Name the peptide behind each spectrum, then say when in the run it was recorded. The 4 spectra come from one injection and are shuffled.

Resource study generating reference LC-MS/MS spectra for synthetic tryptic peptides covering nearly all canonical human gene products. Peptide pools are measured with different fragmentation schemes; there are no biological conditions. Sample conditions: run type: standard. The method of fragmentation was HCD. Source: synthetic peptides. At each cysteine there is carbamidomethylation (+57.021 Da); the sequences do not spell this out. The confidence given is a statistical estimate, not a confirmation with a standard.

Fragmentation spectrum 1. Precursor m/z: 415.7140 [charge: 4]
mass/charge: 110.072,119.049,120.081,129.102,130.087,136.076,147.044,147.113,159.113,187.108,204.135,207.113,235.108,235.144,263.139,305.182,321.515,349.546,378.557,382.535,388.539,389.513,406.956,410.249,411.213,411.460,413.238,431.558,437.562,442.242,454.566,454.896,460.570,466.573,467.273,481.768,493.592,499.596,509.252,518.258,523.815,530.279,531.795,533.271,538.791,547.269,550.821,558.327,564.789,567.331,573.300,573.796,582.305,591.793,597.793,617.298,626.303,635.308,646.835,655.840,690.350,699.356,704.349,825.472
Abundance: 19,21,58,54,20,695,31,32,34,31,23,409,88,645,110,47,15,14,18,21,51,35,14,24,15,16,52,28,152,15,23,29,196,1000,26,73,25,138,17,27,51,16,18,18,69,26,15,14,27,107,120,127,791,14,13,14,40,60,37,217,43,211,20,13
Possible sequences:
  YVSFSNHQRVHTGK - almost certain, 99%
Peak identities: [(147.11, "y1"), (204.14, "y2"), (305.18, "y3"), (442.24, "y4"), (825.47, "y7"), (413.24, "y7++"), (481.77, "y8++"), (321.52, "y8+++"), (538.79, "y9++"), (582.31, "y10++"), (388.54, "y10+++"), (655.84, "y11++"), (437.56, "y11+++"), (699.36, "y12++"), (466.57, "y12+++"), (499.60, "y13+++"), (263.14, "b2"), (129.10, "y1-H2O"), (130.09, "y1-NH3"), (187.11, "y2-NH3"), (530.28, "y9-NH3++"), (573.30, "y10-H2O++"), (573.80, "y10-NH3++"), (646.84, "y11-H2O++"), (690.35, "y12-H2O++"), (235.14, "a2"), (411.21, "precursor-H2O++++"), (411.46, "precursor-NH3++++"), (207.11, "internal SF-CO"), (235.11, "internal SF"), (110.07, "immonium H"), (120.08, "immonium F"), (136.08, "immonium Y")]
RT (min): 14.5

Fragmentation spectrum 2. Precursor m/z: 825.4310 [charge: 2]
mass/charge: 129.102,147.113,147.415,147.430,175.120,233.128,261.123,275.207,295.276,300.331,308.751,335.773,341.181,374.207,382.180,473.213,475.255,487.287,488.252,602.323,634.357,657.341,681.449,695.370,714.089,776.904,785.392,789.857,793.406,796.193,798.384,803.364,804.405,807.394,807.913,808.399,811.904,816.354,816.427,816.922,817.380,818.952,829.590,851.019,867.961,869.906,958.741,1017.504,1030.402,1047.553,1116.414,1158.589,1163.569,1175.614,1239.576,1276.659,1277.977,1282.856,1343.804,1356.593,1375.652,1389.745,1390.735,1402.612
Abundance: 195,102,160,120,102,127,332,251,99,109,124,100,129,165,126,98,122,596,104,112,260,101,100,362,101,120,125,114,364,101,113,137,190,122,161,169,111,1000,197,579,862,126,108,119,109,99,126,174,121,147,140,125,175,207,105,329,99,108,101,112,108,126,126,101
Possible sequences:
  PYLTQGNEIFPDKK - almost certain, 99%
Peak identities: [(147.11, "y1"), (275.21, "y2"), (487.29, "y4"), (634.36, "y5"), (1047.55, "y9"), (1175.61, "y10"), (1276.66, "y11"), (1389.75, "y12"), (695.37, "y12++"), (776.90, "y13++"), (261.12, "b2"), (374.21, "b3"), (475.26, "b4"), (1163.57, "b10"), (1375.65, "b12"), (129.10, "y1-H2O"), (1158.59, "y10-NH3"), (233.13, "a2"), (816.43, "precursor-H2O++"), (816.92, "precursor-NH3++"), (341.18, "internal PDK"), (488.25, "internal FPDK")]
RT (min): 32.9

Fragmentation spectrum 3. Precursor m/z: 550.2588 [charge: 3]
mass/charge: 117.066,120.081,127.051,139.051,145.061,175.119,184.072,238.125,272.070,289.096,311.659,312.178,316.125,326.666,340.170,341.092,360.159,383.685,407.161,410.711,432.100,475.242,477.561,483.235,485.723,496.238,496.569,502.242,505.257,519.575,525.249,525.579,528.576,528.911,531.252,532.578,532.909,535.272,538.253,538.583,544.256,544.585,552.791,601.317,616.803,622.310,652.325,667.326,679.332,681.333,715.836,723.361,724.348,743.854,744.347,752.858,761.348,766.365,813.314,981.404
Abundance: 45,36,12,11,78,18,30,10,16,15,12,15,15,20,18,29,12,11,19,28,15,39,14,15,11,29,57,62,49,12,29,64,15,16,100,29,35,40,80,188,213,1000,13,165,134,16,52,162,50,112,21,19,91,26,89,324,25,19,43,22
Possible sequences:
  GSGNTYRFSGFYHR - almost certain, 99%
Peak identities: [(175.12, "y1"), (312.18, "y2"), (475.24, "y3"), (238.13, "y3++"), (622.31, "y4"), (311.66, "y4++"), (679.33, "y5"), (340.17, "y5++"), (766.37, "y6"), (383.69, "y6++"), (535.27, "y8++"), (616.80, "y9++"), (667.33, "y10++"), (724.35, "y11++"), (483.24, "y11+++"), (752.86, "y12++"), (502.24, "y12+++"), (531.25, "y13+++"), (145.06, "b2"), (316.13, "b4"), (485.72, "b9++"), (715.84, "y11-NH3++"), (743.85, "y12-H2O++"), (744.35, "y12-NH3++"), (127.05, "b2-H2O"), (184.07, "b3-H2O"), (360.16, "b7-NH3++"), (117.07, "a2"), (544.26, "precursor-H2O+++"), (544.59, "precursor-NH3+++"), (120.08, "immonium F")]
RT (min): 27.2

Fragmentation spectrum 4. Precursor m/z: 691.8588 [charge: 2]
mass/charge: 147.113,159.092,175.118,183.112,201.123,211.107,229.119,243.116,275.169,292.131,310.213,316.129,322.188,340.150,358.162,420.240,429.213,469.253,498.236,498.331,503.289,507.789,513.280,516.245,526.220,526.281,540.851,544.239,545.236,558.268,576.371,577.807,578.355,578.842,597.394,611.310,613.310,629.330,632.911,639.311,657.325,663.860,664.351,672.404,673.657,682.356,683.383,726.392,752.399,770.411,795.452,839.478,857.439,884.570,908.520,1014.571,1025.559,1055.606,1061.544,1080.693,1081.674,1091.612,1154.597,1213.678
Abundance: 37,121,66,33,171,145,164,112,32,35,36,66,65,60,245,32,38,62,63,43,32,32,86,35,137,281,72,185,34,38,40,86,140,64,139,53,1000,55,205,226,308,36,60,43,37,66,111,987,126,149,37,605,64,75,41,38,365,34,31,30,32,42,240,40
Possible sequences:
  EVEWLISGFFR - almost certain, 99%
Peak identities: [(175.12, "y1"), (322.19, "y2"), (469.25, "y3"), (526.28, "y4"), (613.31, "y5"), (726.39, "y6"), (839.48, "y7"), (420.24, "y7++"), (1025.56, "y8"), (513.28, "y8++"), (1154.60, "y9"), (577.81, "y9++"), (229.12, "b2"), (358.16, "b3"), (544.24, "b4"), (657.33, "b5"), (770.41, "b6"), (857.44, "b7"), (1061.54, "b9"), (211.11, "b2-H2O"), (340.15, "b3-H2O"), (639.31, "b5-H2O"), (752.40, "b6-H2O"), (201.12, "a2"), (516.25, "a4"), (629.33, "a5"), (292.13, "internal SGF"), (316.13, "internal EW"), (429.21, "internal EWL"), (159.09, "immonium W")]
RT (min): 59.7